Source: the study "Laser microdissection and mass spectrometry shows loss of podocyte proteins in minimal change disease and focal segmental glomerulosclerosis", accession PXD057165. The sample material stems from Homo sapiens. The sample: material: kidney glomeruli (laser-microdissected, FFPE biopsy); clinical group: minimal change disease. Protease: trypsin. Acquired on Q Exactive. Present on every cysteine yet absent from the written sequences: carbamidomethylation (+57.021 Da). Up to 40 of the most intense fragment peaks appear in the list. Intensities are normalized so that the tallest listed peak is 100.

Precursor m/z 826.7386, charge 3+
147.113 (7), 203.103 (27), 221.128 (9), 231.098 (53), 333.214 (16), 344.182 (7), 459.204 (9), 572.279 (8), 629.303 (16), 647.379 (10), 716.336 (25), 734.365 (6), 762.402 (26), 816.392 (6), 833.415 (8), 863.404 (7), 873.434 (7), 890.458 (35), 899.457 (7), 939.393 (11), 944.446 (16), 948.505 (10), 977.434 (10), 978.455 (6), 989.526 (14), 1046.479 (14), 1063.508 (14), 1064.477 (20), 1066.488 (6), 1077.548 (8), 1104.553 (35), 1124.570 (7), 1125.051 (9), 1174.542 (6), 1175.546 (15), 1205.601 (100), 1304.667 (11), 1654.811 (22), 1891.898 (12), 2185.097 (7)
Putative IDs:
- TEIDKPSQM[Oxidation]QVTDVQDNSISVK, confident, 99%
Chemical formula: C102H172N28O41S; Calculated mass: 2477.1955 Da; Mass error: -0.6 ppm; Share of listed intensity explained: 62%; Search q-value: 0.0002; From protein: Fibronectin (FN1, P02751); Residues: 1631-1652
Fragment matches:
147.113: y1
203.103: a2
231.098: b2
333.214: y3
344.182: b3
459.204: b4
647.379: y6
762.402: y7
873.434: y8-NH3
890.458: y8
989.526: y9
1046.479: b9
1104.553: y10
1124.570: y20^2
1174.542: b10
1205.601: y11
1304.667: y12
1891.898: y17